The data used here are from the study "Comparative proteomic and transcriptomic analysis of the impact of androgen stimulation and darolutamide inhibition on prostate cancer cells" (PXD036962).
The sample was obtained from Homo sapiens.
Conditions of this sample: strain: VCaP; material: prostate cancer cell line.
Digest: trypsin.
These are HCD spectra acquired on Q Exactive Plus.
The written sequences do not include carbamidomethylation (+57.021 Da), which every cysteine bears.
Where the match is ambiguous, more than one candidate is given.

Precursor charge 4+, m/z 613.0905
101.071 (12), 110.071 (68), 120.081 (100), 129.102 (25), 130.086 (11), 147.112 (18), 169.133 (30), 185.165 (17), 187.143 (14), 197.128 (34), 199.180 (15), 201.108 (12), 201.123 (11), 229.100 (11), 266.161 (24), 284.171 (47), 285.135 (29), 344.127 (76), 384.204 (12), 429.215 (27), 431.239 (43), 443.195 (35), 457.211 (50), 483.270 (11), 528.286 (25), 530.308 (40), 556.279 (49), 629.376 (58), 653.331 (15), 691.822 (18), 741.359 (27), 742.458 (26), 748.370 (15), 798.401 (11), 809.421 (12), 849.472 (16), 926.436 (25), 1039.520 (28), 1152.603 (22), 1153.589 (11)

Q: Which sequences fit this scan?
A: VPMDIPVFTGTHADLLIVVFHK
Confidence in the match: confident

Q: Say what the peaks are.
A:
110.071: imm(H)
120.081: imm(F)
129.102: y1-H2O
130.086: y1-NH3
147.112: y1
169.133: a2
197.128: b2
229.100: internal PM
266.161: y2-H2O
284.171: y2
285.135: internal FH
344.127: internal PMD
384.204: internal VFH
431.239: y3
443.195: b4
457.211: internal PMDI
483.270: internal VVFH
528.286: a5
530.308: y4
556.279: b5
629.376: y5
653.331: b6
741.359: b14²⁺
742.458: y6
849.472: y15²⁺
1039.520: b10-H2O

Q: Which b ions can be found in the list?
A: b2, b4, b5, b6 and b14.

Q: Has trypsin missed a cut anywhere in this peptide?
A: There are none.